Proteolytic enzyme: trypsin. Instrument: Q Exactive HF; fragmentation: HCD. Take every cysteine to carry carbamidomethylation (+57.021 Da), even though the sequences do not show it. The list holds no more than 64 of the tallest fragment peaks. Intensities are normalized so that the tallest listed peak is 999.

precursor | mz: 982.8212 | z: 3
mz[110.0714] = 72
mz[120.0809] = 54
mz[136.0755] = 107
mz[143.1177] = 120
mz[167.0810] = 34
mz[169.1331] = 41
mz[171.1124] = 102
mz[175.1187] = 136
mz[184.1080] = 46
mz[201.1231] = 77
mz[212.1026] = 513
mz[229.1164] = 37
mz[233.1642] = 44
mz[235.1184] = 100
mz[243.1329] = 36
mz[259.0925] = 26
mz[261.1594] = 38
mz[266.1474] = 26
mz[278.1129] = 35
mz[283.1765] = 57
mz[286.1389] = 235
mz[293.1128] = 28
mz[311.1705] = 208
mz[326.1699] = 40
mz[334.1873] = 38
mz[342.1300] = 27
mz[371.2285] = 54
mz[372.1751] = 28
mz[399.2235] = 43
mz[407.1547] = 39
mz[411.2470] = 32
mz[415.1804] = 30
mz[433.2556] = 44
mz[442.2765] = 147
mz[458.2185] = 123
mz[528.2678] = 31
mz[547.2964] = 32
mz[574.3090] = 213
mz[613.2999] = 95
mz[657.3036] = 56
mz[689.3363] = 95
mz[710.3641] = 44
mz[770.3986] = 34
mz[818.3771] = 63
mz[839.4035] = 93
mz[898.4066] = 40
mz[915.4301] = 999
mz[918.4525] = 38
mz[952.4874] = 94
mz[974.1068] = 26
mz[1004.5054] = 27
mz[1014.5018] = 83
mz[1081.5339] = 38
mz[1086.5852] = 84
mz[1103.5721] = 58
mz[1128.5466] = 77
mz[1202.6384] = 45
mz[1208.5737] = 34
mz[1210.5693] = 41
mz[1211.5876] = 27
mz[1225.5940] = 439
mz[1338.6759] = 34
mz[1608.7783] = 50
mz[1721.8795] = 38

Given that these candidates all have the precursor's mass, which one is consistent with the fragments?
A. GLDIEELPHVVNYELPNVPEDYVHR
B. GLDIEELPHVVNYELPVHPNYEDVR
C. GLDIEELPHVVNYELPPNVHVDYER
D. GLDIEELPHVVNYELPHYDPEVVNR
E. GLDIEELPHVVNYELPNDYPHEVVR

GLDIEELPHVVNYELPNVPEDYVHR, option A.

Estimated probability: 0.99
Peak annotations: 110.07 (immonium H), 136.08 (immonium Y), 143.12 (a2), 171.11 (b2), 175.12 (y1), 184.11 (int(PN-CO)), 201.12 (int(LD-CO)), 212.10 (int(PN)), 229.12 (int(LD)), 235.12 (int(PH)), 243.13 (int(IE)), 259.09 (int(EE)), 278.11 (int(NY)), 286.14 (b3), 293.11 (int(YE)), 311.17 (int(PNV)), 326.17 (int(VPE)), 334.19 (int(PHV)), 342.13 (int(PED)), 371.23 (a4), 372.18 (int(IEE)), 399.22 (b4), 407.15 (int(NYE)), 411.25 (y3), 433.26 (int(PHVV)), 458.22 (y7 2+), 528.27 (b5), 547.30 (int(PHVVN)), 574.31 (y4), 613.30 (y10 2+), 657.30 (b6), 689.34 (y5), 710.36 (int(PHVVNY)), 770.40 (b7), 818.38 (y6), 898.41 (y7-NH3), 915.43 (y7), 1004.51 (b9), 1014.50 (y8), 1103.57 (b10), 1128.55 (y9), 1202.64 (b11), 1208.57 (y10-NH3), 1225.59 (y10), 1338.68 (y11), 1608.78 (b14), 1721.88 (b15)